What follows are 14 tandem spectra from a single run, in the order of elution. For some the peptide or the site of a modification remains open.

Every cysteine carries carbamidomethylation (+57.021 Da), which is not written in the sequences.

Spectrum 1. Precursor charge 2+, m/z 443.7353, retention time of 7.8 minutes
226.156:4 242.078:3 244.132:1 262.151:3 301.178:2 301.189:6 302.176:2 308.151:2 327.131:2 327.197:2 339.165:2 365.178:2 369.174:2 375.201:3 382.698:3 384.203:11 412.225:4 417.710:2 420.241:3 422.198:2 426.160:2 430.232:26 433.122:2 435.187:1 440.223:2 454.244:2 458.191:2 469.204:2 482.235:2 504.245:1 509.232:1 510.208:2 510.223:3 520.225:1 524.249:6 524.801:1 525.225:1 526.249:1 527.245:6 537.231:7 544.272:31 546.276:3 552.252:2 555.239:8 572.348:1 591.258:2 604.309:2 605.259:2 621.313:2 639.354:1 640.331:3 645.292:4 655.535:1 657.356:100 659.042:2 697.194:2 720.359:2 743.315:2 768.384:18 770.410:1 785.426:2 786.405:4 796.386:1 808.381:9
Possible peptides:
#1 TQINEGPK (0.99)
Monoisotopic mass: 885.4556 Da
Protein match: DUF3078 domain-containing protein (SAMN05444388_101411, A0A1M5GH43)
Precursor neutral mass: 885.456 Da
Fragment assignments:
301.189: y3
430.232: y4
544.272: y5
657.356: y6
785.426: y7
226.156: y2-H2O
412.225: y4-H2O
527.245: y5-NH3
639.354: y6-H2O
640.331: y6-NH3
768.384: y7-NH3
384.203: y7-H2O++
440.223: b4-NH3

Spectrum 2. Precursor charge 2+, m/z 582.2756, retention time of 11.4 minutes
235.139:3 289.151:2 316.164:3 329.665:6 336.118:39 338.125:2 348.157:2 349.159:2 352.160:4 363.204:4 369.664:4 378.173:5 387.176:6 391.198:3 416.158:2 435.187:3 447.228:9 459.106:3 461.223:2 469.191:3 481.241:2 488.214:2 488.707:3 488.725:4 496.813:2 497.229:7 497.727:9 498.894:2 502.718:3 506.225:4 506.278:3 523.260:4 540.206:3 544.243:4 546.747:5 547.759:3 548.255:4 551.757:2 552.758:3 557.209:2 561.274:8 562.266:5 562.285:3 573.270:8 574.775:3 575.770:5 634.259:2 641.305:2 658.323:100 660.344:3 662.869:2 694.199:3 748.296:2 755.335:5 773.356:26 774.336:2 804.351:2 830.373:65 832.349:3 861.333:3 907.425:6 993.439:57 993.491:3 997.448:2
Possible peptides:
#1 AVYGDPNSNAR (0.99)
Monoisotopic mass: 1162.5367 Da
Protein match: TonB-linked outer membrane protein, SusC/RagA family (SAMN05444388_1266, A0A1M5W982)
Precursor neutral mass: 1162.537 Da
Fragment assignments:
447.228: y4
561.274: y5
658.323: y6
329.665: y6++
773.356: y7
387.176: y7++
830.373: y8
993.439: y9
497.229: y9++
546.747: y10++
391.198: b4
506.225: b5
804.351: b8
544.243: y5-NH3
641.305: y6-NH3
755.335: y7-H2O
378.173: y7-H2O++
488.707: y9-NH3++
316.164: b3-H2O
488.214: b5-H2O
363.204: a4
573.270: precursor-H2O++
336.118: internal-YGD
435.187: internal-VYGD

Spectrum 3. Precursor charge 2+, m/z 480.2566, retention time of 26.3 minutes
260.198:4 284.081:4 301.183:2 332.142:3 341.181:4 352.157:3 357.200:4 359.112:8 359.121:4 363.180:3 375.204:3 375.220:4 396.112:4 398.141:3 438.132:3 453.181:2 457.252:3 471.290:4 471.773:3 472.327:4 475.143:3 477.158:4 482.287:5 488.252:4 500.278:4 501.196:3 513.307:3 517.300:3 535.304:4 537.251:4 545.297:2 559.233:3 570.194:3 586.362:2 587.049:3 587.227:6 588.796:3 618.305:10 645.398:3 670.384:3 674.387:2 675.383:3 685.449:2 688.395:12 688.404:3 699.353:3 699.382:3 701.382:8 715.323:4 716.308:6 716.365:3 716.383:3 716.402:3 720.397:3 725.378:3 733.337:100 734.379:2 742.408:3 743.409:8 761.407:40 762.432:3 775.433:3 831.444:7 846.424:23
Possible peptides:
#1 LIDENDIK (0.99)
Monoisotopic mass: 958.4971 Da
Protein match: Catalase-peroxidase (katG, A5FD11)
Precursor neutral mass: 958.499 Da
Fragment assignments:
260.198: y2
375.220: y3
618.305: y5
733.337: y6
846.424: y7
715.323: y6-H2O
716.308: y6-NH3
359.121: internal-DEN

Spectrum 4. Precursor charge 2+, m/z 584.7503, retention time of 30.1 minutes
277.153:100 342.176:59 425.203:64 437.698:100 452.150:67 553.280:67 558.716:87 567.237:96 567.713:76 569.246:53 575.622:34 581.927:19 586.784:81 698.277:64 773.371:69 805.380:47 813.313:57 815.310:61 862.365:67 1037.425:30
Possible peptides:
#1 NQLDEFDCK (0.99)
Monoisotopic mass: 1167.4866 Da
Protein match: O-methyltransferase-like protein (Fjoh_4998, A5F9X0)
Precursor neutral mass: 1167.486 Da
Fragment assignments:
569.246: y4
698.277: y5
813.313: y6
862.365: b7
1037.425: y8-NH3

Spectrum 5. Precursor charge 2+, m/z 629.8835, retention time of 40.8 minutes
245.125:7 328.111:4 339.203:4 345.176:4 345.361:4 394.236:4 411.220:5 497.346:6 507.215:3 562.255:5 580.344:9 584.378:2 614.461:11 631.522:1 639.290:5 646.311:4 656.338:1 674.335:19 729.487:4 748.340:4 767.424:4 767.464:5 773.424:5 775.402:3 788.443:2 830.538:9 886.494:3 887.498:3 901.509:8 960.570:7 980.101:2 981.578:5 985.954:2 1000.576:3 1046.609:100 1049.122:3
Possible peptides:
#1 VISETDKILIK (0.99)
Monoisotopic mass: 1257.7544 Da
Precursor neutral mass: 1257.752 Da
Fragment assignments:
614.461: y5
729.487: y6
830.538: y7
1046.609: y9
580.344: y10++
886.494: b8
411.220: b4-H2O
345.176: internal-TDK
887.498: b8 13C

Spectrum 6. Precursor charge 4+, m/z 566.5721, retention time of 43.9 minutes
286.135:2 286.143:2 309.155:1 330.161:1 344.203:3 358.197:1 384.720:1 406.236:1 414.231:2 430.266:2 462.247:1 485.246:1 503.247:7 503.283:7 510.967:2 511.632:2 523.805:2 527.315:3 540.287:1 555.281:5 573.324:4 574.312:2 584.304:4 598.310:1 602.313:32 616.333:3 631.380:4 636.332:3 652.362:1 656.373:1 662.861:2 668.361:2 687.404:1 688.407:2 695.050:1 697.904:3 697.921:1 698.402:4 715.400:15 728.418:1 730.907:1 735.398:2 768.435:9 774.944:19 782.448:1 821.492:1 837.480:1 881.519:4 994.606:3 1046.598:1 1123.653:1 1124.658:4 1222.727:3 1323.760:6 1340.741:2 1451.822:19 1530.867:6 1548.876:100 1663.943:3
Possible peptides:
#1 STKGEVLPGATVEIIHKPTGTK (0.99)
Monoisotopic mass: 2262.2583 Da
Protein match: TonB-dependent transporter Oar-like beta-barrel domain-containing protein (Fjoh_3841, A5FD66)
Precursor neutral mass: 2262.259 Da
Fragment assignments:
406.236: y4
503.283: y5
631.380: y6
768.435: y7
384.720: y7++
881.519: y8
994.606: y9
1123.653: y10
1222.727: y11
1323.760: y12
697.904: y13++
1451.822: y14
1548.876: y15
774.944: y15++
503.247: b5
602.313: b6
715.400: b7
358.197: b7++
1530.867: y15-H2O
584.304: b6-H2O
462.247: b10-NH3++
687.404: a7
286.143: internal-GEV
555.281: internal-PGATVE
698.402: y13++ 13C

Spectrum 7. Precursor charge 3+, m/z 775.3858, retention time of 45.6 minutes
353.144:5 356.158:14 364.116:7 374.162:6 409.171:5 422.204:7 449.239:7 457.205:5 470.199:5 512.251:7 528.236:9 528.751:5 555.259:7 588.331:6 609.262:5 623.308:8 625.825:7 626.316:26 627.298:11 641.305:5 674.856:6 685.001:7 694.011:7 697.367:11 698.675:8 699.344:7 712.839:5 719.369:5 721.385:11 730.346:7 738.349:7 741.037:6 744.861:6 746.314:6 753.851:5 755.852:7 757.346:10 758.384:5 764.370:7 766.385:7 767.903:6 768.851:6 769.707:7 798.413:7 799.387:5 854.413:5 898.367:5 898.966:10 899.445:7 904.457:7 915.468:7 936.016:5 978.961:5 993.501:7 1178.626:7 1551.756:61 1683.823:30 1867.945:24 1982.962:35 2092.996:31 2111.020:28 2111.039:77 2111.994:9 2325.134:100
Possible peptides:
#1 NVQDAIDEGKVVEETGKYSSR (0.99)
Monoisotopic mass: 2323.1292 Da
Precursor neutral mass: 2323.136 Da
Fragment assignments:
512.251: y4
697.367: y6
798.413: y7
528.751: y9++
1683.823: y15
898.966: y16++
1867.945: y17
1982.962: y18
2111.020: y19
457.205: b4
528.236: b5
699.344: b13++
1551.756: y14-NH3
2092.996: y19-H2O
623.308: b6-H2O
738.349: b7-H2O
625.825: b12-H2O++
626.316: b12-NH3++
769.707: precursor-NH3+++

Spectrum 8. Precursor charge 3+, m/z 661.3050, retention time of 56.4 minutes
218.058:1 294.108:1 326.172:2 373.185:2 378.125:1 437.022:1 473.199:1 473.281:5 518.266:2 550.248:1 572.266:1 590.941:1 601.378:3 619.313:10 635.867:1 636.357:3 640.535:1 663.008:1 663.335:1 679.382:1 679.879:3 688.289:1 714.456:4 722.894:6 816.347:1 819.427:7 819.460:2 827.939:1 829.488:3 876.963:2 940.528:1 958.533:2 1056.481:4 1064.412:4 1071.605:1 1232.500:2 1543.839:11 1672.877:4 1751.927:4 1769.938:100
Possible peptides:
#1 AGTNEVDFDDVSITQNTR (0.90)
Monoisotopic mass: 1980.9025 Da
Protein match: Phosphoenolpyruvate carboxykinase (ATP) (pckA, A5FK68)
Precursor neutral mass: 1980.893 Da
Fragment assignments:
518.266: y4
619.313: y5
819.427: y7
473.199: b5
572.266: b6
1064.412: b10
373.185: y3-NH3
816.347: b8-H2O
1232.500: b12-H2O

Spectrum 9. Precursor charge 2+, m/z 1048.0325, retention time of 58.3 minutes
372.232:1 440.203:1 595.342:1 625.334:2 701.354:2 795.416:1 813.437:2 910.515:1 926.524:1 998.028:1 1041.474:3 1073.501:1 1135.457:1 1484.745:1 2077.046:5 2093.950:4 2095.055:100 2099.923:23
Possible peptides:
#1 EAKELEIIQDSNTLNSYK (0.60)
Precursor neutral mass: 2094.050 Da
Fragment assignments:
1041.474: y9
813.437: b7
926.524: b8
795.416: b7-H2O
2095.055: precursor

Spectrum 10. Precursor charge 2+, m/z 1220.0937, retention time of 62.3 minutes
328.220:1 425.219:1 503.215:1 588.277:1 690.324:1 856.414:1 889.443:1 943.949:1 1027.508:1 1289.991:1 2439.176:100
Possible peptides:
#1 ILTDIGDNQSIENHLSTYSYR (0.90)
Monoisotopic mass: 2438.1714 Da
Precursor neutral mass: 2438.173 Da
Fragment assignments:
425.219: y3
588.277: y4
889.443: y7
856.414: y14++
328.220: b3
2439.176: precursor

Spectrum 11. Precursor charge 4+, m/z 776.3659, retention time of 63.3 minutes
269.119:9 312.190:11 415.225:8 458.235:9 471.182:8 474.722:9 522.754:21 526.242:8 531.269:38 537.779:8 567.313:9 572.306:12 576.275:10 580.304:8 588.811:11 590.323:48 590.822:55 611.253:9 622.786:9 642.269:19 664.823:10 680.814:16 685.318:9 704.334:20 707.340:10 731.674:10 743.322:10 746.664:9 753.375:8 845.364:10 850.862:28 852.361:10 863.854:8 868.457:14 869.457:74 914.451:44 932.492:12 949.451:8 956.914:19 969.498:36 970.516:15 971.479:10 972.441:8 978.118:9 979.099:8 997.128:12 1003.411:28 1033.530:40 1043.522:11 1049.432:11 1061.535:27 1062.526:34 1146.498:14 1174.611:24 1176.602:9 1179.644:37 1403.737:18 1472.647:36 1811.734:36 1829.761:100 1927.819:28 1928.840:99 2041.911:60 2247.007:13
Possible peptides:
#1 IGDDKNITGFIVENDPSNGISMNEEEHK (0.90)
Monoisotopic mass: 3101.4248 Da
Precursor neutral mass: 3101.434 Da
Fragment assignments:
1003.411: y8
850.862: y15++
1829.761: y16
1928.840: y17
2041.911: y18
978.118: y26+++
997.128: y27+++
914.451: b9
1061.535: b10
531.269: b10++
1174.611: b11
1811.734: y16-H2O
1043.522: b10-H2O
522.754: b10-NH3++
1033.530: a10

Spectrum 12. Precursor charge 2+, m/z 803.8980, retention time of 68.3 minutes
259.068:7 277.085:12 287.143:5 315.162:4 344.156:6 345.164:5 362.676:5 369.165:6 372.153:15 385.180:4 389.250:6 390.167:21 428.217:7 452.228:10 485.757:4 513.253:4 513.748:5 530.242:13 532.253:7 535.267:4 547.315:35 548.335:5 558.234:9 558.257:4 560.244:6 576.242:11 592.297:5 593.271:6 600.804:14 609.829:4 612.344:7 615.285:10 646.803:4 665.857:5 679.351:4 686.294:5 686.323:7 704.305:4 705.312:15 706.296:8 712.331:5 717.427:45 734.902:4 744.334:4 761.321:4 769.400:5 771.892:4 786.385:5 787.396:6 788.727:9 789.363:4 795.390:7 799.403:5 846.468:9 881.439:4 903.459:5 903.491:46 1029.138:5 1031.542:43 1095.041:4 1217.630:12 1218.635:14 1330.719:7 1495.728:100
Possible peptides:
#1 EM[+15.9949]IWQGEGIGTLTR (0.70)
#2 EM[+15.9949]IWQGEGLGTLTR (0.25)
I/L variants: identical fragment masses.
Precursor neutral mass: 1605.781 Da
Fragment assignments (first sequence):
389.250: y3
547.315: y5
717.427: y7
846.468: y8
903.491: y9
1031.542: y10
1217.630: y11
1330.719: y12
665.857: y12++
277.085: b2
390.167: b3
576.242: b4
704.305: b5
761.321: b6
600.804: y11-NH3++
372.153: b3-H2O
558.234: b4-H2O
686.294: b5-H2O
771.892: precursor-CH4SO++
795.390: precursor-NH3++
1218.635: y11 13C

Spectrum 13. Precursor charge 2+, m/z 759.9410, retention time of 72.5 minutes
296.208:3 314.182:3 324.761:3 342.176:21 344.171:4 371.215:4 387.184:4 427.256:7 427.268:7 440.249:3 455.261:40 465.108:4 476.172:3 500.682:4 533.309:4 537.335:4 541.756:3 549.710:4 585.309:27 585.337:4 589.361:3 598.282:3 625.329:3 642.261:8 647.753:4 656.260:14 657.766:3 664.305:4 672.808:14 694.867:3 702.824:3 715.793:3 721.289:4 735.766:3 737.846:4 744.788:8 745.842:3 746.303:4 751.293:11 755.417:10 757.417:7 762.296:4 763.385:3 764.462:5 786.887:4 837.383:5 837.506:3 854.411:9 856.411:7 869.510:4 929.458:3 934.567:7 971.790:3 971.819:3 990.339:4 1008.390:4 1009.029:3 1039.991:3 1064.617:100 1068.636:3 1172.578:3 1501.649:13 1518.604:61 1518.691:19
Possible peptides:
#1 NLNIPVLAVPQNAR (0.90)
Monoisotopic mass: 1517.8678 Da
Protein match: UspA domain protein (Fjoh_3232, A5FEX1)
Precursor neutral mass: 1517.867 Da
Fragment assignments:
585.309: y5
755.417: y7
1064.617: y10
589.361: y11++
342.176: b3
455.261: b4
764.462: b7
934.567: b9
314.182: a3
427.268: a4

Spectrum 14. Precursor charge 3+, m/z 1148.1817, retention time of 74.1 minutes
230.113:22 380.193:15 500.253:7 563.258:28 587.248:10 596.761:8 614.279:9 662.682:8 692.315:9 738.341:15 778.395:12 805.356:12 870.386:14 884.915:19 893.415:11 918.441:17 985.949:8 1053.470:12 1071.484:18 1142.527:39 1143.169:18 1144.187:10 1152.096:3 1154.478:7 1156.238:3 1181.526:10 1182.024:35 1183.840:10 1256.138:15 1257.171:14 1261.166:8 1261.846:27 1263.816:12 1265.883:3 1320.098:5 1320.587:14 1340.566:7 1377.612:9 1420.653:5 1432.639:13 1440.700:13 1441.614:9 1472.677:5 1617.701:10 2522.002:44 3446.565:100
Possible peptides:
#1 EHINGLNDDTTYVDSTQTVEEYINQSDWR (0.90)
Monoisotopic mass: 3441.5233 Da
Protein match: Ribonucleoside-triphosphate reductase class III catalytic subunit (SAMN05444388_11233, A0A1M5TTG1)
Precursor neutral mass: 3441.523 Da
Fragment assignments:
563.258: y4
805.356: y6
918.441: y7
884.915: y14++
985.949: y16++
380.193: b3
778.395: b7
893.415: b8
1472.677: b13
1181.526: b21++
1420.653: y11-H2O
596.761: b11-H2O++
1142.527: precursor-NH3+++

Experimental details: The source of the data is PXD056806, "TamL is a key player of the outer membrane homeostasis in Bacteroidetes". The specimen is from Flavobacterium johnsoniae. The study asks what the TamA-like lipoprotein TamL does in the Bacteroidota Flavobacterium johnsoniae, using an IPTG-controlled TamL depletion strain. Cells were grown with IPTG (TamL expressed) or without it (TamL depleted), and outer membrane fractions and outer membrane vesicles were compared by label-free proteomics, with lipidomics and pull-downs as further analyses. Conditions of this sample: medium: CYE medium. Protein cleavage by trypsin. Data were collected on timsTOF Pro.